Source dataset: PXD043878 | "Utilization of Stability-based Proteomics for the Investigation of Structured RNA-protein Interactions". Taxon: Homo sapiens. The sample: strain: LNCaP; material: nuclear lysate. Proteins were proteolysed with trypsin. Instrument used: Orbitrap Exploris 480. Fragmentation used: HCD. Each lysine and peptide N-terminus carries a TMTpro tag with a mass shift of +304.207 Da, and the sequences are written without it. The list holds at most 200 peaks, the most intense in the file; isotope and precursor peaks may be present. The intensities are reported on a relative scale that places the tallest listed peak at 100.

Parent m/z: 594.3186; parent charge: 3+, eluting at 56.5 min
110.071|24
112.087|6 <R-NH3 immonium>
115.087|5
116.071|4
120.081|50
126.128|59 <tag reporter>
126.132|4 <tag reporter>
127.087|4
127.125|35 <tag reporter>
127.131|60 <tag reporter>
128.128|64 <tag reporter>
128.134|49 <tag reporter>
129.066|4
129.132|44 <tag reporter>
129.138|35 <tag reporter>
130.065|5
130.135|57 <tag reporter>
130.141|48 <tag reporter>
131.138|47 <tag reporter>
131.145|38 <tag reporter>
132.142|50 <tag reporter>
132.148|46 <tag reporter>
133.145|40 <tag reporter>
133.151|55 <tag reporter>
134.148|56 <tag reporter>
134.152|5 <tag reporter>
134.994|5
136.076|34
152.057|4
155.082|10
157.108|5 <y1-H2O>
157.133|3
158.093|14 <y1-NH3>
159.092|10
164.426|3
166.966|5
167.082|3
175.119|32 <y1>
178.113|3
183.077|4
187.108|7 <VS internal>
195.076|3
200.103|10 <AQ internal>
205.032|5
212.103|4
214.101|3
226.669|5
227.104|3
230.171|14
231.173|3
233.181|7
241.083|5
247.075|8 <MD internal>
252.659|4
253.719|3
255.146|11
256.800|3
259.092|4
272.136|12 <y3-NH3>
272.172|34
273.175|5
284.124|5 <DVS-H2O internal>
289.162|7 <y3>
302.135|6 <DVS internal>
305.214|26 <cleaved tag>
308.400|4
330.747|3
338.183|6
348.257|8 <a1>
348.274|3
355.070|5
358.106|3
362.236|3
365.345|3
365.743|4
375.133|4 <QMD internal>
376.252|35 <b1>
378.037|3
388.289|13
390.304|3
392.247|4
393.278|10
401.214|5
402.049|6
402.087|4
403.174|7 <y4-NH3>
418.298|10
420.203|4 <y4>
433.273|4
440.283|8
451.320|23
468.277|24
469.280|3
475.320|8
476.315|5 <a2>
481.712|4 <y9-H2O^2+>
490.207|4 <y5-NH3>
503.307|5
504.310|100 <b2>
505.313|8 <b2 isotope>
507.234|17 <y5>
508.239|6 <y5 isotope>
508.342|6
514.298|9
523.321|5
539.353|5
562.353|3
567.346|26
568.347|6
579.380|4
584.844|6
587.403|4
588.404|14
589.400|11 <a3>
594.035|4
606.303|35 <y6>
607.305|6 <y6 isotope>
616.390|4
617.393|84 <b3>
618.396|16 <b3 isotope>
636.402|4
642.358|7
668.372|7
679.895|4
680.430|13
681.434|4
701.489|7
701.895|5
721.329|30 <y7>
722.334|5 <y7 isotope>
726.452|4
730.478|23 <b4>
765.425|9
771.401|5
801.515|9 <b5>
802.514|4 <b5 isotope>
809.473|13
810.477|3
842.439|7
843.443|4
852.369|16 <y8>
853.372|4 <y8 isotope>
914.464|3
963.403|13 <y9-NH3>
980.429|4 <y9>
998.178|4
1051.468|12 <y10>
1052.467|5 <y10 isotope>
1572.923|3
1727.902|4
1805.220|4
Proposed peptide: AQLLAQMDVSMGGR
Chance of being right: 0.99
Elemental formula: C68[13C]7H130N20[15N]2O23S2; Theoretical neutral mass: 1779.9296 Da; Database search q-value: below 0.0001; From protein: ATP-dependent zinc metalloprotease YME1L1 (YME1L1, Q96TA2); Measured neutral mass: 1779.934 Da